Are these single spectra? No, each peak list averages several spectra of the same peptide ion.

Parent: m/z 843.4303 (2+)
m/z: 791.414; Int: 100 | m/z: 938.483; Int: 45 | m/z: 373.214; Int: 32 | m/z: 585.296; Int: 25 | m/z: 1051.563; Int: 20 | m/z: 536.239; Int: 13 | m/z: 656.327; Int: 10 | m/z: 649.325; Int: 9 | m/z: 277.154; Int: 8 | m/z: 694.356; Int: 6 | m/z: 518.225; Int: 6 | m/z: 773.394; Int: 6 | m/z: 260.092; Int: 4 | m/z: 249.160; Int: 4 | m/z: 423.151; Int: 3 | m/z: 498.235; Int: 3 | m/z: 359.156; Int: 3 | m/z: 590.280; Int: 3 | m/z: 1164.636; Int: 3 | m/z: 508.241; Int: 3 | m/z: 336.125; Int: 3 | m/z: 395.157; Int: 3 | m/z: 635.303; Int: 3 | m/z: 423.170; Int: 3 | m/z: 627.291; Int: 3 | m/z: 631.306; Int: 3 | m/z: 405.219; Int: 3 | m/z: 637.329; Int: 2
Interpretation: VSGDYLLFPGGGTQFK
How sure: probable
Modifications: none
Chemical formula: C79H116N18O23
Monoisotopic mass: 1684.8461 Da
Intensity explained: 65%
Bonds covered: 7 of 15
Fragment ions: 791.414 y8, 938.483 y9, 1051.563 y10, 277.154 y2-NH3, 694.356 y7, 773.394 y8-H2O, 260.092 SGD internal, 423.151 SGDY internal, 498.235 PGGGTQ internal, 359.156 b4, 1164.636 y11, 336.125 GDY internal, 635.303 b6, 405.219 y3-NH3, 637.329 y6

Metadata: Biological source: Zea mays. Ion dissociation was performed by CID.